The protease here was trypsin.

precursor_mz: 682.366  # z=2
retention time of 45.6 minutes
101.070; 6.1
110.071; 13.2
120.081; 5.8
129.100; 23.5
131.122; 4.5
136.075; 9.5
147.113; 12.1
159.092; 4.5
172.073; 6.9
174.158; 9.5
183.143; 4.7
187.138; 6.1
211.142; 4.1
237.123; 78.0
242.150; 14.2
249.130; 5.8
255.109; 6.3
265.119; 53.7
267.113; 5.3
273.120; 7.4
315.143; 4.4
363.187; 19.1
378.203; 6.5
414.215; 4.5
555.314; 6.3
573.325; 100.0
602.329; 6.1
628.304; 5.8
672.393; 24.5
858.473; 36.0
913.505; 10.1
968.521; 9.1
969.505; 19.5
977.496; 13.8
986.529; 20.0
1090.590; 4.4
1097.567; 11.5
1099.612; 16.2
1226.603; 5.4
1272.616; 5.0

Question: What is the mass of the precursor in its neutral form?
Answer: By the relation M = (m/z − 1.00728) × 2, M is 1362.717 Da.

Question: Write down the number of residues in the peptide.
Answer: 11 residues in total.

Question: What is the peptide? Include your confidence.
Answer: TYIQWVPISEK - very strong

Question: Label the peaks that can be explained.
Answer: y5 = 573.325 | a2 = 237.123 | b2 = 265.119 | y7 = 858.473 | y6 = 672.393 | y8 = 986.529 | y8-NH3 = 969.505 | y3 = 363.187 | y9 = 1099.612 | int. IQ = 242.150 | y1 = 147.113 | immonium Y = 136.075 | y8-H2O = 968.521 | b3 = 378.203 | y5-H2O = 555.314 | immonium Q = 101.070 | immonium W = 159.092 | int. QWV = 414.215 | int. QW = 315.143 | int. PI = 211.142

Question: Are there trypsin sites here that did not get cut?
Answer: Zero.

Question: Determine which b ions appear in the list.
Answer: b2 and b3.